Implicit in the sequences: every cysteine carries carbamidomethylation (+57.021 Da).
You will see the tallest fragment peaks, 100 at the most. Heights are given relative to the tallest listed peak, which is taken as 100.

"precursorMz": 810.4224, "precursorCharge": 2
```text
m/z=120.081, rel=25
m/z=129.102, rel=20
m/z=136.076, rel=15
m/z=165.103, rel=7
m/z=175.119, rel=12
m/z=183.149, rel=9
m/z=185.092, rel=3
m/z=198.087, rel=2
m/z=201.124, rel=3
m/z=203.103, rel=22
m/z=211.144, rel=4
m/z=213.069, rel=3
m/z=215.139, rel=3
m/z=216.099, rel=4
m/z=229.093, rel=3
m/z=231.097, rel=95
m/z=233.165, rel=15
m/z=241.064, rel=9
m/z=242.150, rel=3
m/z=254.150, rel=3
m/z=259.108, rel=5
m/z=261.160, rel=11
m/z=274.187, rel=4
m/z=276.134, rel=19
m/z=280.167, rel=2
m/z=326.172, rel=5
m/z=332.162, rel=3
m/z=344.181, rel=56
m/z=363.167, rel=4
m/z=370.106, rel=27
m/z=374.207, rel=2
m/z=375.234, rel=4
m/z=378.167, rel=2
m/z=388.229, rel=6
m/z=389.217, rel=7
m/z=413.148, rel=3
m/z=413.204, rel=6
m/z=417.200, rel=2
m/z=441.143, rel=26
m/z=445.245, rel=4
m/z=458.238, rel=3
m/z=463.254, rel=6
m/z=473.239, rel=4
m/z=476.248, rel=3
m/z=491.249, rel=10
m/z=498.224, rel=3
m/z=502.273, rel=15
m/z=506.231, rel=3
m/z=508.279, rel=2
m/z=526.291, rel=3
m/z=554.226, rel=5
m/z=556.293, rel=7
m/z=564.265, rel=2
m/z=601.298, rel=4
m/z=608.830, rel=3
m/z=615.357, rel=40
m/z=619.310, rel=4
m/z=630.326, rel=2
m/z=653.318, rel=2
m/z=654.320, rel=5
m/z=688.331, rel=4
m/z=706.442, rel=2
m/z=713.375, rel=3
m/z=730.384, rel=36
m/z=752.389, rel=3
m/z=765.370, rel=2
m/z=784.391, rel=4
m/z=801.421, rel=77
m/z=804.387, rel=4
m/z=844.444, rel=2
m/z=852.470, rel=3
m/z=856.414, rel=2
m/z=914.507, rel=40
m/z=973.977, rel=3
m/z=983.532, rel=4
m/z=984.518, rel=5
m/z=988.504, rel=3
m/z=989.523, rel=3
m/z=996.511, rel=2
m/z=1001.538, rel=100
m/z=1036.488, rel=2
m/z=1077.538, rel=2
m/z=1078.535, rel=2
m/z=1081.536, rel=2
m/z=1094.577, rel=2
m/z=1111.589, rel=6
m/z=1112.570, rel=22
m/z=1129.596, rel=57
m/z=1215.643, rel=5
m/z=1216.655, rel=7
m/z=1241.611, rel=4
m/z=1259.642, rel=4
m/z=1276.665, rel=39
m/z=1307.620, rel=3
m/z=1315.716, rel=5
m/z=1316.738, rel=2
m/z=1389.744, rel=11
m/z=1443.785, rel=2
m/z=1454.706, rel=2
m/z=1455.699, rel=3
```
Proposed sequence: TELFQSLADLNNVR (almost certain, 99%)
PTMs: none
Theoretical neutral mass: 1618.8315 Da
Precursor mass error: -0.8 ppm
Share of listed intensity explained: 75%
Species: Homo sapiens
Order not fixed by the main ion series: T1-E2
Matched peaks: 120.081: immonium F | 175.119: y1 | 198.087: internal QS-18 | 201.124: internal SL | 203.103: a2 | 216.099: internal QS | 229.093: internal NN | 231.097: b2 | 233.165: internal LF-28 | 261.160: internal LF | 274.187: y2 | 276.134: internal FQ | 326.172: b3-18 | 344.181: b3 | 363.167: internal FQS | 388.229: y3 | 389.217: internal LFQ | 463.254: a4 | 473.239: b4-18 | 476.248: internal LFQS | 491.249: b4 | 502.273: y4 | 556.293: y10-18^2+ | 601.298: b5-18 | 615.357: y5 | 619.310: b5 | 630.326: y11-17^2+ | 688.331: b6-18 | 730.384: y6 | 784.391: y7-17 | 801.421: y7 | 914.507: y8 | 983.532: y9-18 | 984.518: y9-17 | 1001.538: y9 | 1111.589: y10-18 | 1112.570: y10-17 | 1129.596: y10 | 1259.642: y11-17 | 1276.665: y11 | 1389.744: y12

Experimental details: The sample was obtained from Homo sapiens. The sample: run type: fraction series; strain: Hep3B; material: cells; health: hepatocellular carcinoma; method: Q Exactive, data-dependent LC-MS/MS; fraction: fraction 12. Acquired with HCD fragmentation.